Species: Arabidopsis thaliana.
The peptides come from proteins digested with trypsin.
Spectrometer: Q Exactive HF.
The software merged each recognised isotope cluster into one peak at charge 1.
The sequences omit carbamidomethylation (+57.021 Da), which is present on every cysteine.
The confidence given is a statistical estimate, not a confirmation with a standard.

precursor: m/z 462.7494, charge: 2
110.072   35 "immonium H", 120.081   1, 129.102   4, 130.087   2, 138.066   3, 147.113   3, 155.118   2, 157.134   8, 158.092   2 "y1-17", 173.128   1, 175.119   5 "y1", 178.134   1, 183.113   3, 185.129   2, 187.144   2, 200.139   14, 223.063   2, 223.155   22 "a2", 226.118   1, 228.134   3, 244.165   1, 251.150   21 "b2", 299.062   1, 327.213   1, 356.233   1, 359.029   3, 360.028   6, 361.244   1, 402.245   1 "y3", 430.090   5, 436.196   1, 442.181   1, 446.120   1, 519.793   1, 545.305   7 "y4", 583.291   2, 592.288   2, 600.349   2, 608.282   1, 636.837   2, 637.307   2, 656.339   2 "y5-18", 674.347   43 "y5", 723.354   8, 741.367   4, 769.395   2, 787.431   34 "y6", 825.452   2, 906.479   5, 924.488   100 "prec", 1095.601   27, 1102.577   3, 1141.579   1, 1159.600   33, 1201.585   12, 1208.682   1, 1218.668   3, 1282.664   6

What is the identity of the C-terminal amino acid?
Arginine, R.

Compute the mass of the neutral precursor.
From (m/z − 1.00728) × 2 we get 923.484 Da.

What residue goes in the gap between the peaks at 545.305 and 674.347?
The distance between the peaks is 129.042, which fits the residue mass of glutamate (E), 129.043.

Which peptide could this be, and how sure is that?
HLEE[Methyl]NLR (0.90)

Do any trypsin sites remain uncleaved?
Count: 0.

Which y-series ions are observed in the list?
y1, y3, y4, y5 and y6.